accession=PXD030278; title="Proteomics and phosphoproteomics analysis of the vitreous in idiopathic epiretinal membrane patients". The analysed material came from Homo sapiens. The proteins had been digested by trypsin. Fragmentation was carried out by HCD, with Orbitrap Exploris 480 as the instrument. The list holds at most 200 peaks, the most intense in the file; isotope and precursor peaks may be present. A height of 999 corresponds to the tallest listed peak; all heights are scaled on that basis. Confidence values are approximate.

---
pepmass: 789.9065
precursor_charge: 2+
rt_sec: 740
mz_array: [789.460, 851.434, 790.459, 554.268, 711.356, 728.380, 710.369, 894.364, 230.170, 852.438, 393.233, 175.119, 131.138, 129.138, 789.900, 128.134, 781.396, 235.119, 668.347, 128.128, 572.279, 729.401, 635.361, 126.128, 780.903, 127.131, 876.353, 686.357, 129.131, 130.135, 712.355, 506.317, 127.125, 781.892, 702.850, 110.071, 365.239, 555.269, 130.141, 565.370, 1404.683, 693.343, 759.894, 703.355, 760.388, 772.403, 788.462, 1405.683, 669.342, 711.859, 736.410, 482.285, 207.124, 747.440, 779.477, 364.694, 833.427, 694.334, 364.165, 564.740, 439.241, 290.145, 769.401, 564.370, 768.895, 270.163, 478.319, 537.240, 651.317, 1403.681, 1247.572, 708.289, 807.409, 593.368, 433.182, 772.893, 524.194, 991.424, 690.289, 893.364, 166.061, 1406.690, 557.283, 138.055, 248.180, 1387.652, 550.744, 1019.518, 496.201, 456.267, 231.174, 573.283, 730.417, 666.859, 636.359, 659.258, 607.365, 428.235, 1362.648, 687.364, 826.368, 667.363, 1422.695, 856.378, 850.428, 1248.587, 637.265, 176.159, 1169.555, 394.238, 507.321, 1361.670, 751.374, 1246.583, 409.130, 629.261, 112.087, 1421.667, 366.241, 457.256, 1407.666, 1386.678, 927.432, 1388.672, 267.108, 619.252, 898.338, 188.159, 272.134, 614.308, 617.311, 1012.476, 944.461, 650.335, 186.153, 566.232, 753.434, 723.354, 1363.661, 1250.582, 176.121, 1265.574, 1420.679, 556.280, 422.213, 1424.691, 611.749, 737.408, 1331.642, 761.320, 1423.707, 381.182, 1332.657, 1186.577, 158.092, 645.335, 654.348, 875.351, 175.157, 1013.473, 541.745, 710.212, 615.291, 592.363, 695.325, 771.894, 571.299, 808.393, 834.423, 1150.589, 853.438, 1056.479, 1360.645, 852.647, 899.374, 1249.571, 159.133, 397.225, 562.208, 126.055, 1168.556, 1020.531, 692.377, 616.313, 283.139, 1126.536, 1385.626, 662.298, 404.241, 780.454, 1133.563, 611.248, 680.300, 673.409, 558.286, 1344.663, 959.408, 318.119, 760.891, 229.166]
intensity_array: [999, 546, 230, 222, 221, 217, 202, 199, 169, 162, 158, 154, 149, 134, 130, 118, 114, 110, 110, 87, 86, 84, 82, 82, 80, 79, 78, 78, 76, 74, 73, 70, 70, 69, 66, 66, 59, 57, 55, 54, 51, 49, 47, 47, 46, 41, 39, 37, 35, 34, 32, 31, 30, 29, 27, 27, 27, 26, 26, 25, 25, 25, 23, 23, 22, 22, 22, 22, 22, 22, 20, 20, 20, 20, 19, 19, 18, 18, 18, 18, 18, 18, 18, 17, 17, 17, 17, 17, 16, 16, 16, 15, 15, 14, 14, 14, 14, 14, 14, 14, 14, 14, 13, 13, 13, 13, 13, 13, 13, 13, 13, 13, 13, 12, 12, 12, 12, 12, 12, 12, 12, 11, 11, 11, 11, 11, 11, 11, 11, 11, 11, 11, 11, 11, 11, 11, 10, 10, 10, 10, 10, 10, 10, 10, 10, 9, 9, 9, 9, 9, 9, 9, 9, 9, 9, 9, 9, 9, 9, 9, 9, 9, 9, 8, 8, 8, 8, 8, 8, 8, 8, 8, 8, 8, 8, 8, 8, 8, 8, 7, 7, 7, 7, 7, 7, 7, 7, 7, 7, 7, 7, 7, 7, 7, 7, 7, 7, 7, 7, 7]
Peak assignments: 175.12 -> y1; 290.15 -> y2; 728.38 -> y6; 364.69 -> y6++; 944.46 -> y8; 1186.58 -> y10; 393.23 -> b1; 506.32 -> b2; 635.36 -> b3; 736.41 -> b4; 851.43 -> b5; 1019.52 -> b7; 1133.56 -> b8; 645.34 -> b9++; 1404.68 -> b10; 702.85 -> b10++; 158.09 -> y1-NH3; 272.13 -> y2-H2O; 428.24 -> y3-H2O; 710.37 -> y6-H2O; 711.36 -> y6-NH3; 927.43 -> y8-NH3; 1056.48 -> y9-NH3; 1169.56 -> y10-NH3; 833.43 -> b5-H2O; 1386.68 -> b10-H2O; 694.33 -> b10-NH3++; 365.24 -> a1; 478.32 -> a2; 607.37 -> a3; 780.90 -> p-H2O++; 781.40 -> p-NH3++; 283.14 -> internal-PAN; 439.24 -> internal-PANR; 554.27 -> internal-PANRD; 112.09 -> Imm-R-NH3; 230.17 -> cleaved tag; 126.13 -> reporter ion; 127.13 -> reporter ion; 127.13 -> reporter ion; 128.13 -> reporter ion; 128.13 -> reporter ion; 129.13 -> reporter ion; 129.14 -> reporter ion; 130.14 -> reporter ion; 130.14 -> reporter ion; 131.14 -> reporter ion; 176.12 -> y1 M+1; 231.17 -> cleaved tag M+1; 366.24 -> a1 M+1; 394.24 -> b1 M+1; 507.32 -> b2 M+1; 555.27 -> internal-PANRD M+1; 636.36 -> b3 M+1; 703.36 -> b10++ M+1; 712.36 -> y6-NH3 M+1; 737.41 -> b4 M+1; 781.89 -> p-NH3++ M+1; 834.42 -> b5-H2O M+1; 852.44 -> b5 M+1; 853.44 -> b5 M+2; 1405.68 -> b10 M+1; 1406.69 -> b10 M+2
Interpretation: (tmt)-YIETDPANRDR
Certainty: secure, 99%
Next best: n/a
Calculated mass: 1577.8001 Da; Precursor error: -1.0 ppm; Explained intensity: 51%; Cleavages seen: 9 of 10; Precursor neutral mass: 1577.798 Da; Stretches of unproven order: P6-A7